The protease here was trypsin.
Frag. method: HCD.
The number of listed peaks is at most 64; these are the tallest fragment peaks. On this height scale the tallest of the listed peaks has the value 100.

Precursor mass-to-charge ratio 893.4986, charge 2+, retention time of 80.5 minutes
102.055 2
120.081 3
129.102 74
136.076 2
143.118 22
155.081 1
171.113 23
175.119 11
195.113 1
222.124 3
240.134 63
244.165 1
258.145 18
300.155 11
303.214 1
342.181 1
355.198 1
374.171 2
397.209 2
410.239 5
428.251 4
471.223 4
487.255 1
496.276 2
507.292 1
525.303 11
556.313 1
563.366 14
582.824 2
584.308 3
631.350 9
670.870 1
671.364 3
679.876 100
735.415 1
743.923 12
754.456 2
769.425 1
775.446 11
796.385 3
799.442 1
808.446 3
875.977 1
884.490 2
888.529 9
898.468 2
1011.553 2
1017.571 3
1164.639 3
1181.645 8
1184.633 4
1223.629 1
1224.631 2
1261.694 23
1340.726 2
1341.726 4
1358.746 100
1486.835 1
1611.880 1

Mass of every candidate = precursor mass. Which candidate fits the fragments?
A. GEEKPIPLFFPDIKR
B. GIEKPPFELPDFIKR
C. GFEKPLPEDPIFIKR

B
Matching the b and y ions to the spectrum gives 5 for A, 24 for B and 9 for C.

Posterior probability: 99%
Peaks accounted for: y1 +R = 175.119, y2 +K = 303.214, y4 +FI = 563.366, y6 +PD = 775.446, y7 +L = 888.529, y8 +E = 1017.571, y9 +F = 1164.639, y9²⁺ = 582.824, y10 +P = 1261.694, y10²⁺ = 631.350, y11 +P = 1358.746, y11²⁺ = 679.876, y12 +K = 1486.835, y12²⁺ = 743.923, y13²⁺ +E = 808.446, b2 +GI = 171.113, b3 +E = 300.155, b4 +K = 428.251, b5 +P = 525.303, b7 +PF = 769.425, b8 +E = 898.468, b9 +L = 1011.553, b11 +PD = 1223.629, b14 +FIK = 1611.880, y11-H2O = 1340.726, y11-NH3 = 1341.726, y11-H2O²⁺ = 670.870, y11-NH3²⁺ = 671.364, y12-NH3²⁺ = 735.415, y13-H2O²⁺ = 799.442, b4-H2O = 410.239, b5-H2O = 507.292, a2 = 143.118, parent-H2O²⁺ = 884.490, internal PP = 195.113, internal EK-H2O = 240.134, internal EK = 258.145, internal PPF = 342.181, internal EKP = 355.198, internal PFE = 374.171, internal PPFE = 471.223, internal PFEL = 487.255, internal PPFEL = 584.308, Imm-E = 102.055, Imm-F = 120.081, b11 isotope = 1224.631